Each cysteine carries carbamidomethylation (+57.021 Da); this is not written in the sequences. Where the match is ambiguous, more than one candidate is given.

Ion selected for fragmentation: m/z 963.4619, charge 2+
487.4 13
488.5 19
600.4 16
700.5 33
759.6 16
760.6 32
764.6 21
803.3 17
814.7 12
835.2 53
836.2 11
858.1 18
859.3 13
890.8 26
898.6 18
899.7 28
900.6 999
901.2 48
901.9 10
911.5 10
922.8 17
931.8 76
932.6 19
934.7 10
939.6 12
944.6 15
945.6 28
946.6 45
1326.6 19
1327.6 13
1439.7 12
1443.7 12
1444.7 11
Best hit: KEPKPEPM[+15.9949]EEDLPENK
Assignment confidence: high
PTMs: oxidation on M8
Mass error: +0.2 ppm
Matched intensity: 5%
Backbone bonds with an ion: 2 of 15
From protein: Stress-induced-phosphoprotein 1 (Stip1, Q60864)
Protein positions: 207-222
Peak identities:
835.2,y14++
899.7,y15++

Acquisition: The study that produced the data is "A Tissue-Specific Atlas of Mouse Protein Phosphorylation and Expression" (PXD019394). Sampled organism(s): Mus musculus. Experimental condition: run type: fraction series; material: brain; extract: whole proteome, in-gel tryptic digest; fraction: 7. Proteolytic enzyme: trypsin. MS2 spectra: CID, acquired on LTQ Orbitrap. Expect fragment mass errors of up to 0.5 m/z.